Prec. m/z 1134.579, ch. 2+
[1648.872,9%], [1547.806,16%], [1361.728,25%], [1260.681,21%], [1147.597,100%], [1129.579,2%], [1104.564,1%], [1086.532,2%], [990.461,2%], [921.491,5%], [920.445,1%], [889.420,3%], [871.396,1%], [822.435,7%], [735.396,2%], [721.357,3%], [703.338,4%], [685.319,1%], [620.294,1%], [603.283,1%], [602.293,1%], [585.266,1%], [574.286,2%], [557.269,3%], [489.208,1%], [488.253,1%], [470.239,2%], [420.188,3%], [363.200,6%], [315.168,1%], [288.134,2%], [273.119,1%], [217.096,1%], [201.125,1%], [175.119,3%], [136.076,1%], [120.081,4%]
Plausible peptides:
1) FSANSLTWTLPEVSATTVSTR - 0.99
Molecular formula: C100H158N26O34
Monoisotopic mass: 2267.1434 Da
Protein: Uncharacterized protein (Tb09.160.2130, Q38FI0)
Residues: 103-123
Residues the ladder does not order: F1-N4, S5-L6, P11-E12, A15-V18, S19-T20
Peaks accounted for:
[1648.872,9%] y15+, [1547.806,16%] y14+, [1361.728,25%] y13+, [1260.681,21%] y12+, [1147.597,100%] y11+, [1129.579,2%] y11-H2O+, [1104.564,1%] ?, [1086.532,2%] ?, [990.461,2%] b9-H2O+, [921.491,5%] y9+, [920.445,1%] ?, [889.420,3%] b8-H2O+, [871.396,1%] ?, [822.435,7%] y8+, [735.396,2%] y7+, [721.357,3%] b7+, [703.338,4%] b7-H2O+, [685.319,1%] ?, [620.294,1%] b6+, [603.283,1%] b6-NH3+, [602.293,1%] b6-H2O+, [585.266,1%] ?, [574.286,2%] ?, [557.269,3%] ?, [489.208,1%] b5-H2O+, [488.253,1%] int(SLTW), [470.239,2%] ?, [420.188,3%] b4+, [363.200,6%] y3+, [315.168,1%] int(NSL), [288.134,2%] b3-H2O+, [273.119,1%] int(SAN), [217.096,1%] b2-H2O+, [201.125,1%] int(SL), [175.119,3%] y1+, [136.076,1%] ?, [120.081,4%] imm. F

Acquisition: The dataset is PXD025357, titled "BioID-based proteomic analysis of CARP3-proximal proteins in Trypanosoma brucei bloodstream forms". Species: Trypanosoma brucei. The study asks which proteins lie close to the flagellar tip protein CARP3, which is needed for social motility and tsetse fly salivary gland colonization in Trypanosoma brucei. Experimental condition: material: cells; time: bloodstream form. The protease used was trypsin. Instrument | Q Exactive. Fragment m/z values are singly charged equivalents where a charge could be assigned, and as recorded otherwise.